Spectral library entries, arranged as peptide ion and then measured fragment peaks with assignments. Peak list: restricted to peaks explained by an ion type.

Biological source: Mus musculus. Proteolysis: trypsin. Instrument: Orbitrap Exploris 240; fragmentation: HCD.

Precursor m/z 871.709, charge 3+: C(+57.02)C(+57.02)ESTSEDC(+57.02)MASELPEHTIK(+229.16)
add_peak(110.0711, 174) [imm. H] add_peak(133.0428, 290) [a1] add_peak(171.0761, 38) [int ST-H2O] add_peak(189.0867, 40) [int ST] add_peak(199.0709, 70) [int ES-H2O] add_peak(217.0816, 66) [int ES] add_peak(230.1697, 145) [tag ion] add_peak(276.0645, 59) [int DC(+57.02)]
add_peak(290.0802, 78) [int C(+57.02)E] add_peak(293.0733, 86) [a2] add_peak(321.0682, 358) [b2] add_peak(332.1082, 51) [int SED] add_peak(355.2315, 81) [y4-H2O²⁺] add_peak(359.1016, 222) [int C(+57.02)ES-H2O] add_peak(363.1148, 48) [int C(+57.02)MA] add_peak(364.1615, 52) [int PEH]
add_peak(364.2365, 112) [y4²⁺] add_peak(376.2753, 394) [y1] add_peak(377.1117, 47) [int C(+57.02)ES] add_peak(407.1047, 45) [int DC(+57.02)M] add_peak(427.2184, 42) [int SELP] add_peak(450.1106, 229) [b3] add_peak(465.2084, 42) [int PEHT] add_peak(468.2785, 77) [y6-H2O²⁺]
add_peak(477.2838, 187) [y6²⁺] add_peak(478.1392, 41) [int DC(+57.02)MA] add_peak(489.3595, 280) [y2] add_peak(519.1317, 65) [b4-H2O] add_peak(533.8256, 70) [y7²⁺] add_peak(537.1422, 53) [b4] add_peak(590.4067, 429) [y3] add_peak(641.8627, 63) [y9²⁺]
add_peak(677.3812, 37) [y10²⁺] add_peak(709.4560, 44) [y4-H2O] add_peak(727.4654, 287) [y4] add_peak(822.9153, 39) [y12²⁺] add_peak(838.4979, 38) [y5-H2O] add_peak(856.5098, 89) [y5] add_peak(935.5493, 91) [y6-H2O] add_peak(953.5605, 999) [y6]
add_peak(1066.6443, 168) [y7] add_peak(1195.6890, 54) [y8] add_peak(1282.7192, 144) [y9] add_peak(1353.7563, 110) [y10]
P(correct): 0.99

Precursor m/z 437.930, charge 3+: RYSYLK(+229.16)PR
add_peak(112.0868, 508) [imm. R-NH3] add_peak(136.0756, 489) [imm. Y] add_peak(157.1084, 247) [y1-H2O] add_peak(158.0922, 242) [y1-NH3] add_peak(175.1188, 929) [y1] add_peak(230.1695, 999) [tag ion] add_peak(255.1450, 509) [y2-NH3] add_peak(272.1711, 358) [y2]
add_peak(320.1715, 75) [b2] add_peak(407.2033, 118) [b3] add_peak(432.2538, 830) [precursor-NH3³⁺] add_peak(453.2913, 101) [y5²⁺] add_peak(496.8083, 361) [y6²⁺] add_peak(512.2950, 128) [b6-NH3²⁺] add_peak(520.8080, 849) [b6²⁺] add_peak(542.2720, 121) [a4]
add_peak(569.8288, 90) [y7-NH3²⁺] add_peak(570.2665, 280) [b4] add_peak(578.3385, 950) [y7²⁺] add_peak(655.3560, 137) [a5] add_peak(683.3511, 208) [b5] add_peak(992.6099, 80) [y6]
P(correct): 0.99

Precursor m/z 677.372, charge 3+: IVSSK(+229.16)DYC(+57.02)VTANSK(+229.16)
add_peak(133.0427, 106) [imm. C(cam)] add_peak(136.0755, 158) [imm. Y] add_peak(185.1647, 232) [a2] add_peak(213.1592, 96) [b2] add_peak(230.1696, 999) [tag ion] add_peak(376.2754, 386) [y1] add_peak(463.3090, 151) [y2] add_peak(560.3245, 77) [y3-NH3]
add_peak(577.3502, 254) [y3] add_peak(647.3549, 125) [int SSK(+229.16)D] add_peak(648.3895, 206) [y4] add_peak(749.4354, 287) [y5] add_peak(848.5059, 60) [y6] add_peak(859.5097, 57) [b6] add_peak(909.4821, 75) [y12²⁺] add_peak(1008.5358, 64) [y7]
P(correct): 0.99